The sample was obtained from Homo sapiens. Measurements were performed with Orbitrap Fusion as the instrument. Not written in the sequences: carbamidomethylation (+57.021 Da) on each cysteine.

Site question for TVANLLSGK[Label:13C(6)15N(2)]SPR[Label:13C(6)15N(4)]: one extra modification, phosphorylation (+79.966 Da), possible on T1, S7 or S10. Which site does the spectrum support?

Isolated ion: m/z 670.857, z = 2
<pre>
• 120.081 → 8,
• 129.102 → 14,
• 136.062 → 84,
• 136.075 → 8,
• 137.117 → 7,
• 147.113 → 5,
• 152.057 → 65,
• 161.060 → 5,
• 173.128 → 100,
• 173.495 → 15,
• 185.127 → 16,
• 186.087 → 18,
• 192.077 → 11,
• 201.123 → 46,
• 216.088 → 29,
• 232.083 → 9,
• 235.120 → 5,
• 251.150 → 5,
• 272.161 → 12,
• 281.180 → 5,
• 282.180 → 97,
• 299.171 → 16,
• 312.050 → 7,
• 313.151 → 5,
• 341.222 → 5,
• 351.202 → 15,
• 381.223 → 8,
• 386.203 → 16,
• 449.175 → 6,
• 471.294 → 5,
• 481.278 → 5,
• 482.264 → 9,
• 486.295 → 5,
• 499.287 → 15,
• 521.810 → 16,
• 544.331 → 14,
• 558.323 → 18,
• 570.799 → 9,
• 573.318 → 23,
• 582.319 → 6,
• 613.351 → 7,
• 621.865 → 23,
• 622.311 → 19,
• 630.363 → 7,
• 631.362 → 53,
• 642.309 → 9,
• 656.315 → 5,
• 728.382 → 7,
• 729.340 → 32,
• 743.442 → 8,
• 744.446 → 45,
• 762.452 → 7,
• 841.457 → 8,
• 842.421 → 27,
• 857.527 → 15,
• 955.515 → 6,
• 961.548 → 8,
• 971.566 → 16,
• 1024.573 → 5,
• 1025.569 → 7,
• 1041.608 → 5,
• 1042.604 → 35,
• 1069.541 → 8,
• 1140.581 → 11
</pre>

The modification resides on S10; written in full, TVANLLSGK[Label:13C(6)15N(2)]S[Phospho]PR[Label:13C(6)15N(4)]. It is S10, and not S7, that fits y3 at 449.175 and y5 at 642.309. Putting the modification on S10 matches b2 at 201.123, y6 at 729.340 and y7 at 842.421; putting it on T1 does not.

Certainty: 0.99
Ions assigned:
173.13: a2
185.13: y1
186.09: internal AN
201.12: b2
272.16: b3
282.18: y2
299.17: internal ANL
341.22: internal NLL
351.20: y3-H3PO4
386.20: b4
449.18: y3
471.29: a5
481.28: b5-H2O
482.26: b5-NH3
486.30: y9-H3PO4++
499.29: b5
521.81: y10-H3PO4++
544.33: y5-H3PO4
570.80: y10++
621.87: precursor-H3PO4++
631.36: y6-H3PO4
642.31: y5
729.34: y6
744.45: y7-H3PO4
842.42: y7
857.53: y8-H3PO4
955.52: y8
961.55: b10-H3PO4
971.57: y9-H3PO4
1042.60: y10-H3PO4
1069.54: y9
1140.58: y10